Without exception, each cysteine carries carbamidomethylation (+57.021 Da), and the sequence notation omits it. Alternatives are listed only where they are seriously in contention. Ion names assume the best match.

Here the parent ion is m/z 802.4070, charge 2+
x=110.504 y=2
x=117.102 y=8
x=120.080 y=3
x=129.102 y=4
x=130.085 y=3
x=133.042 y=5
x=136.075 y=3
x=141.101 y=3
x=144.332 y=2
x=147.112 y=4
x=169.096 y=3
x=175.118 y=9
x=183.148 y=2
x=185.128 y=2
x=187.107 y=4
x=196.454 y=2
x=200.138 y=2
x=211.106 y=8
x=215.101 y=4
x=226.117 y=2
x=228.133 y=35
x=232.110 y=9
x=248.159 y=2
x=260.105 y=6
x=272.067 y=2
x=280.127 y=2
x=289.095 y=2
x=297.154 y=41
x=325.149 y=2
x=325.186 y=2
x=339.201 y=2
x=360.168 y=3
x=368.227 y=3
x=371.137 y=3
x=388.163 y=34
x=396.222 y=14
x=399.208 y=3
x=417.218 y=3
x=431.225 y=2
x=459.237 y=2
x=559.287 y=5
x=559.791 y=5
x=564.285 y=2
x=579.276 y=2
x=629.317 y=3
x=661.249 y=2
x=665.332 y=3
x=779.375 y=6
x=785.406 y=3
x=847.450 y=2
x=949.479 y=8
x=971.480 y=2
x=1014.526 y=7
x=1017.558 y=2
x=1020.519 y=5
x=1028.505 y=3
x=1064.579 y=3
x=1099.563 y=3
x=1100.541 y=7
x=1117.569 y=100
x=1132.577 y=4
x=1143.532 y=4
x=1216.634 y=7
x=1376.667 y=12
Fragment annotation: y1+ +R (175.12), y3+ +QN (417.22), y4+ +F (564.29), y5+ +T (665.33), y6+ +N (779.38), y8+ +GL (949.48), y9+ +A (1020.52), y10+ +P (1117.57), y10++ (559.29), y11+ +V (1216.63), y12+ +C (1376.67), b2+ +VQ (228.13), b3+ +C (388.16), y10-H2O+ (1099.56), y10-NH3+ (1100.54), b2-NH3+ (211.11), b3-NH3+ (371.14), a2+ (200.14), a3+ (360.17), int. PA-CO (141.10), int. PA (169.10), int. PAG (226.12), int. CV-CO (232.11), int. CV (260.11), int. QC (289.10), int. VPAG (325.19), int. PAGL (339.20), F immonium (120.08), C(cam) immonium (133.04), y10++ 13C (559.79)
Suggested sequence: VQCVPAGLNTFQNR (confidence 99%)
Mods: only the fixed ones
Formula: C68H110N22O21S
Monoisotopic mass: 1602.7937 Da
Precursor mass error: +3.6 ppm
Share of listed intensity explained: 66%
Bonds covered: 10 of 13
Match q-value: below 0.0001
Protein's organism: Sparus aurata
Measured neutral mass: 1602.799 Da
Residues the ladder does not order: V1-Q2, G7-L8, Q12-N13
Probably co-isolated: MAQENGWGVMVSHR [z=2] - y3+ (399.21), y5+ (629.32), y7+ (785.41), y8+ (971.48), y9+ (1028.51)

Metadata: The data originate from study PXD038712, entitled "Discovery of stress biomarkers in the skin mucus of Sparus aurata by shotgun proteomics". The sample material stems from Sparus aurata. The digestion used trypsin. The mass spectrometer used for acquisition was Q Exactive.